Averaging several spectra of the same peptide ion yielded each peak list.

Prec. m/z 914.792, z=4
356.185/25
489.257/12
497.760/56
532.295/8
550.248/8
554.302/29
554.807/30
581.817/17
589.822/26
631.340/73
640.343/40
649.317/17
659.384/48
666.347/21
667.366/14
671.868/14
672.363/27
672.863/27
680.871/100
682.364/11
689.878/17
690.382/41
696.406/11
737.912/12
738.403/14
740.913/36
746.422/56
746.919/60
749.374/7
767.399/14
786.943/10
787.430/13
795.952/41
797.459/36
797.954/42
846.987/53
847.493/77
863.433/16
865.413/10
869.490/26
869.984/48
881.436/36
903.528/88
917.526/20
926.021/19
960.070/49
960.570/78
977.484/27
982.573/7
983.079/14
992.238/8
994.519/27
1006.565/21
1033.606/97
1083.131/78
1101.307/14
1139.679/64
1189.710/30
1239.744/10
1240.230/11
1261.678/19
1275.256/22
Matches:
* QNLPNVTNLLATVLVFLIVIYFQGFRVVLPVR, probability 99%
Formula: C176H283N43O41
Monoisotopic mass: 3655.1382 Da
Backbone bonds with an ion: 16 of 31
Order not shown by the fragments: Q1-L3, P4-V6, T12-V13, F22-R32
Peak assignments:
- y11^2, 659.384
- y12^2, 740.913
- y13^2, 797.459
- y14^2, 846.987
- y15^2, 903.528
- y16^2, 960.070
- y17^2, 1033.606
- y18^2, 1083.131
- y19^2, 1139.679
- y21^2, 1239.744
- y22^2, 1275.256
- b3, 356.185
- b6, 666.347
- b7, 767.399
- b8, 881.436
- b9, 994.519
- b5-17, 550.248
- b6-17, 649.317
- b7-18, 749.374
- b8-18, 863.433
- b9-17, 977.484
- b12-18, 1261.678
- int QGFR, 489.257
- y13^2 13C, 797.954
- y14^2 13C, 847.493
- y16^2 13C, 960.570
- y21^2 13C, 1240.230

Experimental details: The origin of the sample is Zea mays. Fragmentation was carried out by CID.